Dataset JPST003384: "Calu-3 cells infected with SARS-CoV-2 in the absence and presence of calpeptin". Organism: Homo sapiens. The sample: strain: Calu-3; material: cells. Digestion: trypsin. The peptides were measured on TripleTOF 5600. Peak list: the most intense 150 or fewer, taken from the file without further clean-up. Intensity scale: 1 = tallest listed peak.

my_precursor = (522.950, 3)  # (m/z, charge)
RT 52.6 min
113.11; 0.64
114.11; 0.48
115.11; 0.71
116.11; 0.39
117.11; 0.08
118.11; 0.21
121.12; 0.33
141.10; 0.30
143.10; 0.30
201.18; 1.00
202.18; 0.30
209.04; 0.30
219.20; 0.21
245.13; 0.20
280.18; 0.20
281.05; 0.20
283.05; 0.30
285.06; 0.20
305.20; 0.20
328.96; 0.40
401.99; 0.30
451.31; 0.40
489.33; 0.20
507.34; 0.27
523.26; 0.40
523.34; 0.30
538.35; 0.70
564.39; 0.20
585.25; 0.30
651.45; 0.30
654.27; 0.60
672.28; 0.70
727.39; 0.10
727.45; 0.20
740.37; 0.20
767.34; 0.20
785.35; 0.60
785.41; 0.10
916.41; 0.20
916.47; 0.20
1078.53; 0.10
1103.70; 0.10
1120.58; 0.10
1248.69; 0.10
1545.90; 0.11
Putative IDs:
1) [iTRAQ8plex]-MC[Methylthio]SLMLSK[iTRAQ8plex] (0.99)
Mods: an iTRAQ 8-plex tag on the N-terminus, methylthio (MMTS) blocking on C2 and an iTRAQ 8-plex tag on K8
Matched intensity: 43%
Backbone bonds with an ion: 5 of 7
From protein: Eukaryotic translation initiation factor 4 gamma 2 (EIF4G2, P78344)
Residues the ladder does not order: M1-C2, L4-M5
Peak identities: 451.31 (y1) | 538.35 (y2) | 585.25 (b2) | 672.28 (b3) | 916.41 (b5) | 654.27 (b3-H2O) | 767.34 (b4-H2O) | 113.11 (reporter ion) | 114.11 (reporter ion) | 115.11 (reporter ion) | 116.11 (reporter ion) | 117.11 (reporter ion) | 118.11 (reporter ion) | 121.12 (reporter ion)